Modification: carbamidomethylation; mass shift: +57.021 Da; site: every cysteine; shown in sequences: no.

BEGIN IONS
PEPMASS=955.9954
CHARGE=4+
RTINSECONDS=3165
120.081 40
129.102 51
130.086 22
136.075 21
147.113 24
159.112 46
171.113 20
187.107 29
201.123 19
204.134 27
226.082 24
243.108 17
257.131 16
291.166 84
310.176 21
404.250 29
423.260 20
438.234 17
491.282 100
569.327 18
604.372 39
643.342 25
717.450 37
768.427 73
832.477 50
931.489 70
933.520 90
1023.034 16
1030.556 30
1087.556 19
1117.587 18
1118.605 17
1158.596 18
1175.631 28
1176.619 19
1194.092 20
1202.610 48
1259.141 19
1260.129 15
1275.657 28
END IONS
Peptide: SVVTSIFGVKNTELAVFHDETEIQNQTDLLSLSGK picked at isotope +1 90%
Formula: C168H271N43O58; Share of listed intensity explained: 71%; Backbone bonds with an ion: 15 of 34; From protein: Isoleucine--tRNA ligase, cytoplasmic (IARS1, P41252); Location: 1116-1150; Observed mass: 3819.952 Da (M+1 peak); Order not fixed by the main ion series: S1-V2, V3-D19, T21-E22, N25-Q26
Fragment assignments: y1 147.113, y2 204.134, y3 291.166, y4 404.250, y5 491.282, y6 604.372, y7 717.450, y8 832.477, y9 933.520, y11 1175.631, b2 187.107, b19^2 1023.034, b20^2 1087.556, b22^2 1202.610, b23^2 1259.141, y1-18 129.102, y1-17 130.086, y11-17 1158.596, y12-18^2 643.342, b6-18 569.327, b22-17^2 1194.092, a2 159.112, int(AV) 171.113, int(VT) 201.123, int(QN) 243.108, F immonium 120.081

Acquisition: Organism: Homo sapiens. Enzyme used for proteolysis: trypsin. The method of fragmentation was HCD.